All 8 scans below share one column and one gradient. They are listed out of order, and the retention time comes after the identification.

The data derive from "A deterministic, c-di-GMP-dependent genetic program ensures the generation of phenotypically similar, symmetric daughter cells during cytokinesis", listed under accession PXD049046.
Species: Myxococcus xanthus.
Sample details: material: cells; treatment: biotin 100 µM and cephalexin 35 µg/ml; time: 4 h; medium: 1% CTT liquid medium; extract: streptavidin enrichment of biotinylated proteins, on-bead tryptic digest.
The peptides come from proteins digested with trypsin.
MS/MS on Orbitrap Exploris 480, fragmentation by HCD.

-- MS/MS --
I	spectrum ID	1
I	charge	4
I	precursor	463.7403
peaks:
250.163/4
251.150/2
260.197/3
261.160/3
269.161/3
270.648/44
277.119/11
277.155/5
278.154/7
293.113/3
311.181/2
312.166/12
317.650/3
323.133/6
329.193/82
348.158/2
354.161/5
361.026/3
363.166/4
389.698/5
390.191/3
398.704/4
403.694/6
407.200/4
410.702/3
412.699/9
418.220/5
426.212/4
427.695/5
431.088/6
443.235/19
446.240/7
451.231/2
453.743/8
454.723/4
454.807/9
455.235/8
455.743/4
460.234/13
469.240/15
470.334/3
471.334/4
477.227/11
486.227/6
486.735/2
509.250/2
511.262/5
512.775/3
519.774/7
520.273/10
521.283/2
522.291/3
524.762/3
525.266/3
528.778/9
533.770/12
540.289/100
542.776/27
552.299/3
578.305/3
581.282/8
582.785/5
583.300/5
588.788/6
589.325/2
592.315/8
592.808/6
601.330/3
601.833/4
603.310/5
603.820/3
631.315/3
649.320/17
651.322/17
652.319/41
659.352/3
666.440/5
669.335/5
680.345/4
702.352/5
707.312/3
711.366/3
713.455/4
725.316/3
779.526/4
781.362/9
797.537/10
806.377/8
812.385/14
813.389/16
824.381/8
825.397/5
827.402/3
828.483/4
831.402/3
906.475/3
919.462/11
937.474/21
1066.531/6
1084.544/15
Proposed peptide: EKGGHTDVLFVEPNPGR
Confidence: very high, 99%
Close rivals: none close
Peak labels: internal LF (261.160); y5^2+ (270.648); y3-18 (311.181); y3-17 (312.166); y3 (329.193); b7-18^2+ (354.161); b7^2+ (363.166); b8-18^2+ (403.694); b8^2+ (412.699); y4-17 (426.212); y4 (443.235); b9-18^2+ (460.234); b9^2+ (469.240); b5 (509.250); b10-18^2+ (533.770); y5 (540.289); b10^2+ (542.776); b11-18^2+ (583.300); b11^2+ (592.315); y6-18 (651.322); y6 (669.335); b7-18 (707.312); b7 (725.316); b8-18 (806.377); b8 (824.381); b9-18 (919.462); b9 (937.474); b10-18 (1066.531); b10 (1084.544)
Apparently also in the isolation window: FEAYGWR, 2+, precursor 464.72. Ions: b2 (277.119); b3 (348.158); y3 (418.220); y4 (581.282); y5 (652.319); y6 (781.362)
Retention time: 19.4 min

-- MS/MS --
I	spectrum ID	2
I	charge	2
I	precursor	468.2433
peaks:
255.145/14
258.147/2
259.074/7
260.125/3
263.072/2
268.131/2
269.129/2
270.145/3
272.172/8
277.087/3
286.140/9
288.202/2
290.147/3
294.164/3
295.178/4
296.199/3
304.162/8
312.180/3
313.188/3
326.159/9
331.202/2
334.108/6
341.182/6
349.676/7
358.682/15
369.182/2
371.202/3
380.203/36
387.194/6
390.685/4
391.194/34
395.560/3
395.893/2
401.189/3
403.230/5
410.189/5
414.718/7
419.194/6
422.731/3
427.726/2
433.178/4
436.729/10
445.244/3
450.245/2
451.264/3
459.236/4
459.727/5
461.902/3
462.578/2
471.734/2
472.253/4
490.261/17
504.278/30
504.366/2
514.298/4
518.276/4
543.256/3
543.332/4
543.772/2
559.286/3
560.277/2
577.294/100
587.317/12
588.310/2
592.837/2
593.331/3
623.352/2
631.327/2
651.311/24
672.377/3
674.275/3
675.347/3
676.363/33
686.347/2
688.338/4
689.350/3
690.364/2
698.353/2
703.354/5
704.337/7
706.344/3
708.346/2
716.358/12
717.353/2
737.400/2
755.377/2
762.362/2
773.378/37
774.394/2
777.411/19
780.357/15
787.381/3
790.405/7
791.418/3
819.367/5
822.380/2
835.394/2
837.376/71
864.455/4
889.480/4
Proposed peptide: ASTVSSLDR
Confidence: very high, 99%
Close rivals: none close
Peak labels: b3 (260.125); y2 (290.147); b4-18 (341.182); y7-18^2+ (380.203); y3 (403.230); prec-18^2+ (459.236); prec-17^2+ (459.727); y4-18 (472.253); y4 (490.261); y5-18 (559.286); y5 (577.294); y6 (676.363); y7 (777.411)
Apparently also in the isolation window: VGEM(+15.99)ISER, 2+, precursor 468.73. Ions: b3 (286.140); y2 (304.162); y3 (391.194); b4 (433.178); y4 (504.278); y5 (651.311); y6 (780.357); y7 (837.376)
Retention time: 10.2 min

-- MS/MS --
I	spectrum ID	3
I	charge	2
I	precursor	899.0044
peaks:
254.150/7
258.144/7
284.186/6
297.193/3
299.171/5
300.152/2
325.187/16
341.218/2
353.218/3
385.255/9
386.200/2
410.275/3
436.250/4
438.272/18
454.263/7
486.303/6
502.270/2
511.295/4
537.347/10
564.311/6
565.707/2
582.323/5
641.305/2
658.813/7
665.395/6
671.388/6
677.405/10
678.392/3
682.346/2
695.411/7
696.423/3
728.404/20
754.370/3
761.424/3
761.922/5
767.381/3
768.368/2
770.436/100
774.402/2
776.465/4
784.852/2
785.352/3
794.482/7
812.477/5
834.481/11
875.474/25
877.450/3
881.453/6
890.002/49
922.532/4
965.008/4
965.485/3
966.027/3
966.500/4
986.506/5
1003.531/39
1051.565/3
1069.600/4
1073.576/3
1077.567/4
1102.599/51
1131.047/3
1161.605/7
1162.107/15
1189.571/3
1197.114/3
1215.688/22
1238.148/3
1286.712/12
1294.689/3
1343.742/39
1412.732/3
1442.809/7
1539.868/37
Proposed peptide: EKPVGAIVQFGGQTPLR
Confidence: very high, 99%
Close rivals: none close
Peak labels: internal PVG (254.150); b2 (258.144); internal PVGA (325.187); internal IVQ (341.218); y3 (385.255); b4-18 (436.250); internal PVGAI (438.272); b4 (454.263); y4 (486.303); y9^2+ (502.270); b6-18 (564.311); b6 (582.323); y6 (671.388); b7-18 (677.405); b7 (695.411); y7 (728.404); y15-18^2+ (761.424); y15-17^2+ (761.922); y15^2+ (770.436); b8-18 (776.465); b8 (794.482); y16^2+ (834.481); y8 (875.474); prec-18^2+ (890.002); b9 (922.532); y9-17 (986.506); y9 (1003.531); b10 (1069.600); y10 (1102.599); y11 (1215.688); y12 (1286.712); b13-17 (1294.689); y13 (1343.742); y14 (1442.809); y15 (1539.868)
Retention time: 24.4 min

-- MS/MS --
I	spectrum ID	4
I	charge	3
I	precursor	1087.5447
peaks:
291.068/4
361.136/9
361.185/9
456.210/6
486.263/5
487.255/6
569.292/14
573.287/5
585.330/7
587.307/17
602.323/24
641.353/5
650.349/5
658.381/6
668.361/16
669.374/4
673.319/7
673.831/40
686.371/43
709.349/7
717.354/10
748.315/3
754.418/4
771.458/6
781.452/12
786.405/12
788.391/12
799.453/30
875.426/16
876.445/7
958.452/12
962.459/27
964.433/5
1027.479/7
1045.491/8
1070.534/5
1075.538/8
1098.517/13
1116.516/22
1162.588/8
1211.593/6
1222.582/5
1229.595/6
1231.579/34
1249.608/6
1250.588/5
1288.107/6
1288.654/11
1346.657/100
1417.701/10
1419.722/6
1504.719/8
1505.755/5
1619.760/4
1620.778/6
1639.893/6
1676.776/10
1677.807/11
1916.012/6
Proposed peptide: TSGDLLVIPLFEGELGDSAPSSLSSADGALEGR
Confidence: very high, 99%
Close rivals: none close
Peak labels: b4 (361.136); y3 (361.185); b5-18 (456.210); internal PLFE (487.255); b6-18 (569.292); y12-17^2+ (573.287); b6 (587.307); y6 (602.323); a7 (658.381); b7-18 (668.361); internal PLFEGE (673.319); y14^2+ (673.831); b7 (686.371); y15^2+ (709.349); y7 (717.354); a8 (771.458); b8-18 (781.452); y8 (788.391); b8 (799.453); y9 (875.426); y10 (962.459); y11 (1075.538); y12 (1162.588); y25-18^2+ (1222.582); y25^2+ (1231.579); y13 (1249.608); y26^2+ (1288.107); y14 (1346.657); y15 (1417.701); y16 (1504.719); y17 (1619.760); y18 (1676.776)
Retention time: 41.2 min

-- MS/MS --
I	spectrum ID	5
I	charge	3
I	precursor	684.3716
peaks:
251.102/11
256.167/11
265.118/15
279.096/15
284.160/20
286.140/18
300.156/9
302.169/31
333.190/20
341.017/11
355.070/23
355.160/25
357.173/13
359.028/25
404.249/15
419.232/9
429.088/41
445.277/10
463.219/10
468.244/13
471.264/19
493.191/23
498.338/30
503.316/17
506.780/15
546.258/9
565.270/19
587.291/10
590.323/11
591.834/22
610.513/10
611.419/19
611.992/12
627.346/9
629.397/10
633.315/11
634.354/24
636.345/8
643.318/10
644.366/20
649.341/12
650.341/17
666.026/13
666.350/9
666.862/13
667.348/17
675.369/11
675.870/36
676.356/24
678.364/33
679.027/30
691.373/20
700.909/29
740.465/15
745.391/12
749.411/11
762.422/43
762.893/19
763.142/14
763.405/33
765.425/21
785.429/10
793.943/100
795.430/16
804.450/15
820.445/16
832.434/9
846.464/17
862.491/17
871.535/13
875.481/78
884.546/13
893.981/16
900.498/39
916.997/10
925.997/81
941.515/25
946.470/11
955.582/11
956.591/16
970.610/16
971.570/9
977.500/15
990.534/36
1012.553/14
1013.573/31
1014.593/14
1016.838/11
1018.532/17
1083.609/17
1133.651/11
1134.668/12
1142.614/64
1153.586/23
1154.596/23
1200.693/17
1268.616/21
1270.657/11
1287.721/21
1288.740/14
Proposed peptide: SLTYGELSTEVNKLANALK
Confidence: very high, 99%
Close rivals: none close
Peak labels: b3-18 (284.160); internal GEL (300.156); b3 (302.169); y4 (445.277); internal YGEL (463.219); y6 (629.397); y12^2+ (644.366); prec-18^3+ (678.364); y13^2+ (700.909); y7-17 (740.465); y14^2+ (765.425); y15-17^2+ (785.429); y15^2+ (793.943); y8 (871.535); y16^2+ (875.481); y17-18^2+ (916.997); y17^2+ (925.997); y9 (970.610); y11 (1200.693); y12 (1287.721)
Apparently also in the isolation window: ADVAAHITGTVWK, 2+, precursor 684.87. Ions: b3 (286.140); y2 (333.190); b6 (565.270); y6 (691.373); y8 (941.515); y9 (1012.553)
Retention time: 36.8 min

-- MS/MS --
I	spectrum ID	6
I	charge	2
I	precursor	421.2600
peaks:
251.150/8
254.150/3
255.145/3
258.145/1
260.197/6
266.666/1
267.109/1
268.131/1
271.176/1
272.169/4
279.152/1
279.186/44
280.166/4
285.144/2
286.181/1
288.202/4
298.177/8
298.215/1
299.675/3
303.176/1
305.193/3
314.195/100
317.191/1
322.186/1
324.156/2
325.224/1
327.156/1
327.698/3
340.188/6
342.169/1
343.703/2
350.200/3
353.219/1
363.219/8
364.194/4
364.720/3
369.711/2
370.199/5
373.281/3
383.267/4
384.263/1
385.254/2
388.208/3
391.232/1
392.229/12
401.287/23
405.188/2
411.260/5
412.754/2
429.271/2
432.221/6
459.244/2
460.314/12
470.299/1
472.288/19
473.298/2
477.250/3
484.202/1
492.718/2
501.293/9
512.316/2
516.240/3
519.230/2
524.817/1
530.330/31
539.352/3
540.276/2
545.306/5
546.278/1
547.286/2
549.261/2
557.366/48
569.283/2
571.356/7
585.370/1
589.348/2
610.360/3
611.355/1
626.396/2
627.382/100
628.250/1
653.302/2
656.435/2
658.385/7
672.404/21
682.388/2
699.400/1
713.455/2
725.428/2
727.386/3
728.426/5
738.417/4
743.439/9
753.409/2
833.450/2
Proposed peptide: LTPELLR
Confidence: very high, 98%
Close rivals: none close
Peak labels: y2-17 (271.176); y2 (288.202); y5-18^2+ (305.193); y5^2+ (314.195); internal PEL (340.188); y6^2+ (364.720); y3-17 (384.263); y3 (401.287); y4-18 (512.316); y4 (530.330); y5-17 (610.360); y5 (627.382); y6 (728.426)
Apparently also in the isolation window: VATVSLPR, 2+, precursor 421.76. Ions: y3 (385.254); y4 (472.288); y5 (571.356); y6 (672.404); y7 (743.439)
Retention time: 19.6 min

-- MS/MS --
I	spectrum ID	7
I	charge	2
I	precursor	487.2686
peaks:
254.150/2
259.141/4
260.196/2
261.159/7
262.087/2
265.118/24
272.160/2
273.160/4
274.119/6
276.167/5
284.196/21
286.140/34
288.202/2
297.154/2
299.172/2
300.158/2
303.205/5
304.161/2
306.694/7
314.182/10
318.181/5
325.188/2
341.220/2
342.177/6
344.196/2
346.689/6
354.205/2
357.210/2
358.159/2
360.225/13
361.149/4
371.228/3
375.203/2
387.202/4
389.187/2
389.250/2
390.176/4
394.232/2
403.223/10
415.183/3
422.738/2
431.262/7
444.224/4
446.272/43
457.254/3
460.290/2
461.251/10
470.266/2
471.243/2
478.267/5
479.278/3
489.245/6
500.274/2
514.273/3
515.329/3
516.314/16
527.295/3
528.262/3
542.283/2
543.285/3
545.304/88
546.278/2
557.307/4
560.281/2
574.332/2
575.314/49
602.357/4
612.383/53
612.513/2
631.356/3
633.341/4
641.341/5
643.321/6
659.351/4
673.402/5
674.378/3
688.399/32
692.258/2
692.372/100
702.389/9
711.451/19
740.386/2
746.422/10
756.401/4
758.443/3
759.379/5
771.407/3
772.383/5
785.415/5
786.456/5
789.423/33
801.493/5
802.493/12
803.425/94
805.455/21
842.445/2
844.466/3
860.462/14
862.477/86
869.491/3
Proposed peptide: GIDLEGLTR
Confidence: very high, 99%
Close rivals: none close
Peak labels: internal GLT-18 (254.150); y2-17 (259.141); internal GLT (272.160); y2 (276.167); b3 (286.140); internal LEG (300.158); internal DLE (358.159); y3 (389.250); internal DLEG (415.183); y4 (446.272); internal IDLE (471.243); prec-18^2+ (478.267); a5 (500.274); b5 (528.262); y5-18 (557.307); y5 (575.314); y6 (688.399); y7-18 (785.415); y7 (803.425)
Retention time: 22.8 min

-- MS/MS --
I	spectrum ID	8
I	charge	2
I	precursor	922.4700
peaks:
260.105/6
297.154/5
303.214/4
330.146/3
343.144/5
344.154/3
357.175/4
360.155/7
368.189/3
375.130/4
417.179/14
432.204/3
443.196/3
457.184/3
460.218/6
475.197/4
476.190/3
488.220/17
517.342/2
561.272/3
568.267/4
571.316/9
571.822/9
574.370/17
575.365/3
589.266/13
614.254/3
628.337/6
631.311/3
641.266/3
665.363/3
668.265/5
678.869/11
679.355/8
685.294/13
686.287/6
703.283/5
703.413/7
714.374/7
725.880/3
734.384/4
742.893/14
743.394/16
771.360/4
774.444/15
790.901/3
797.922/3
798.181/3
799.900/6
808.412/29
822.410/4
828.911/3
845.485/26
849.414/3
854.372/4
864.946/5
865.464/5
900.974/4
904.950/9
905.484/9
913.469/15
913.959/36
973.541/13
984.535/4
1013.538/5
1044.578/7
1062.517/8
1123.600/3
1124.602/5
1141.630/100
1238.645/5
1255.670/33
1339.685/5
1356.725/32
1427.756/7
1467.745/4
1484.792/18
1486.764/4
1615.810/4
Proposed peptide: DIMGATNPAQAAEGTIRK
Confidence: very high, 99%
Close rivals: none close
Peak labels: internal MGA (260.105); internal PAQ (297.154); y2 (303.214); internal GATN (344.154); b3 (360.155); internal PAQA (368.189); b4 (417.179); a5 (460.218); b5 (488.220); y4 (517.342); a6 (561.272); internal PAQAAE (568.267); y11^2+ (571.316); y11^2+ 13C (571.822); y5 (574.370); b6 (589.266); y12^2+ (628.337); y13^2+ (678.869); b7-18 (685.294); b7-17 (686.287); y6 (703.413); y14^2+ (714.374); y15-17^2+ (734.384); y15^2+ (742.893); y15^2+ 13C (743.394); y7 (774.444); y16-17^2+ (799.900); y16^2+ (808.412); y8 (845.485); b17^2+ (849.414); b9-17 (854.372); y17^2+ (864.946); prec-18^2+ (913.469); prec-17^2+ (913.959); y9 (973.541); y10 (1044.578); y11-18 (1123.600); y11-17 (1124.602); y11 (1141.630); y12-17 (1238.645); y12 (1255.670); y13-17 (1339.685); y13 (1356.725); y14 (1427.756); y15-17 (1467.745); y15 (1484.792); y16 (1615.810)
Retention time: 19.7 min